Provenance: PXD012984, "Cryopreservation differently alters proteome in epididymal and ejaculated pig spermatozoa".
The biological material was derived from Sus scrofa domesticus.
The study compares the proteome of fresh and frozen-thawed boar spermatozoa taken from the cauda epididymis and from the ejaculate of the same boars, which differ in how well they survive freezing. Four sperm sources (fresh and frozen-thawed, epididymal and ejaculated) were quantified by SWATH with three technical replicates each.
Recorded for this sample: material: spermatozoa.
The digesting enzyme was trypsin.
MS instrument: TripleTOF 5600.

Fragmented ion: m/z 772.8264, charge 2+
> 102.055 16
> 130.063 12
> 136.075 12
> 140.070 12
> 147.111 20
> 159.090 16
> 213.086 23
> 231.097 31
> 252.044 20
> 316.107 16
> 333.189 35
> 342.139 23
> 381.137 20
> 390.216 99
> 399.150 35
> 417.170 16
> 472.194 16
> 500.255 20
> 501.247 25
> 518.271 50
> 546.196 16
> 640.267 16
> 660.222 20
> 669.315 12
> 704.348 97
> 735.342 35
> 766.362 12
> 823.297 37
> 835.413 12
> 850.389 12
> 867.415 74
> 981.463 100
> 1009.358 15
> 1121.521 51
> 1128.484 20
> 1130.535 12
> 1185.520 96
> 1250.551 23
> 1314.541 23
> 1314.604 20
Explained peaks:
- 102.055: a1
- 136.075: imm(Y)
- 147.111: y1
- 159.090: imm(W)
- 213.086: b2-H2O
- 231.097: b2
- 333.189: y2
- 390.216: y3
- 399.150: b4-H2O
- 501.247: y4-NH3
- 518.271: y4
- 546.196: b5-H2O
- 660.222: b6-H2O
- 704.348: y5
- 823.297: b7-H2O
- 850.389: y6-NH3
- 867.415: y6
- 981.463: y7
- 1009.358: b8-H2O
- 1121.521: y9-CH4SO
- 1128.484: y8
- 1185.520: y9
- 1250.551: y10-CH4SO
- 1314.541: y10
ID: ETEGM(+15.99)NYWQGWK
Conf.: 99%
Modifications: oxidation on M5
Formula: C69H93N17O22S
Explained intensity: 78%
Bond coverage: 10 of 11
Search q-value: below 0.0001